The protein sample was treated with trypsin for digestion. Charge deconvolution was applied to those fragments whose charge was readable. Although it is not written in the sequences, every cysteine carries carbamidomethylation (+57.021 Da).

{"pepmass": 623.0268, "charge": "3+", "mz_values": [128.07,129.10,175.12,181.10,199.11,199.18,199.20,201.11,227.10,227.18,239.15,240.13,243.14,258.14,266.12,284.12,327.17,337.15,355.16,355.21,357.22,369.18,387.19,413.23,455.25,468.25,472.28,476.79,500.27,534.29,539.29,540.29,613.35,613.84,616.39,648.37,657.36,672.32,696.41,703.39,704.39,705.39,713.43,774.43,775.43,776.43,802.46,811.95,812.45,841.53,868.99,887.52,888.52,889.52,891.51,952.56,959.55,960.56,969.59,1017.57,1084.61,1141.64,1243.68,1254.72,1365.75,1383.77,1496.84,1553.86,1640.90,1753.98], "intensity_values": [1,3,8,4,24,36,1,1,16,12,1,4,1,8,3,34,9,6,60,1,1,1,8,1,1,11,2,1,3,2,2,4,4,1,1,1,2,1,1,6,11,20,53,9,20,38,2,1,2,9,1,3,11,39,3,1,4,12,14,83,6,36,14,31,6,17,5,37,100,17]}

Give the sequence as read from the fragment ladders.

Taking the precursor at m/z 623.0268 with its charge of 3+, we get a neutral mass of 1866.059 Da.

With water plus a proton (19.018) as the starting point, the y ladder from the C-terminus reads:
y1 175.12: +156.10 = R
y? 616.39: +441.27 = residues left unassigned
y? 713.43: +97.04 = P
y? 841.53: +128.10 = K
y? 969.59: +128.06 = Q
y? 1084.61: +115.02 = D
y? 1141.64: +57.03 = G
y? 1254.72: +113.08 = L/I
y? 1383.77: +129.05 = E
y? 1496.84: +113.07 = L/I
y? 1553.86: +57.02 = G
y? 1640.90: +87.04 = S
y? 1753.98: +113.08 = L/I
Subtract the last y ion from the whole peptide (MH+): 113.09 = L/I

From these steps alone: LLSGLELGDQKP<gap 441.27>R. Mass does not tell L from I, so L stands for either.

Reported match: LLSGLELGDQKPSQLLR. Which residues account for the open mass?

441.27 = SQLL (calculated 441.259)
The whole peptide comes to 1866.057 Da, against 1866.059 measured.

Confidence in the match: 99%
Assigned peaks: 1640.90 y15 | 713.43 y6 | 1553.86 y14 | 1141.64 y10 | 199.18 a2 | 1254.72 y11 | 1383.77 y12 | 1753.98 y16 | 969.59 y8 | 227.18 b2 | 841.53 y7 | 387.19 internal SGLE | 258.14 internal LSG | 175.12 y1 | 1084.61 y9 | 1365.75 y12-H2O | 1496.84 y13 | 240.13 internal LSG-H2O | 812.45 y15-NH3(2+) | 243.14 internal LE | 357.22 y6(2+) | 952.56 y8-NH3 | 476.79 y8-NH3(2+) | 696.41 y6-NH3 | 868.99 y16-NH3(2+) | 616.39 y5 | 811.95 y15-H2O(2+)